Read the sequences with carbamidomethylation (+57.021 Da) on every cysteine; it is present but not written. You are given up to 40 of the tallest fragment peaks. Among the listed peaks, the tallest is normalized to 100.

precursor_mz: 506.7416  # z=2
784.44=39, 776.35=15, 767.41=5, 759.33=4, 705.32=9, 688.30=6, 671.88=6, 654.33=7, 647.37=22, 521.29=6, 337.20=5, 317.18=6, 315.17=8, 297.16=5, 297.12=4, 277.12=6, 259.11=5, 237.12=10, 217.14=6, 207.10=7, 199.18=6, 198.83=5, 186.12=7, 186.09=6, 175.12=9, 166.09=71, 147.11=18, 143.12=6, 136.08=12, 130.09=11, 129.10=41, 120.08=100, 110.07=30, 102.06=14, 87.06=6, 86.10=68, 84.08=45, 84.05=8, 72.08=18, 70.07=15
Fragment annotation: 166.09 y1; 237.12 y2; 186.12 b2; 315.17 b3; 705.32 b6; 297.16 b3-H2O; 688.30 b6-NH3; 759.33 b7-NH3; 84.05 Imm-E-H2O; 84.08 Imm-K-NH3; 87.06 Imm-N; 102.06 Imm-E; 120.08 Imm-F
Proposed peptides: {"GKEFENAAF": "99%"}
Formula: C46H65N11O15
Monoisotopic mass: 1011.4662 Da
Precursor mass error: +2.5 ppm
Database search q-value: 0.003
Specificity: one end was not made by the enzyme

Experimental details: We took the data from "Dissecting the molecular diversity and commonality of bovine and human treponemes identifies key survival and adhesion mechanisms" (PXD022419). The protease used was trypsin. These spectra were measured on Q Exactive.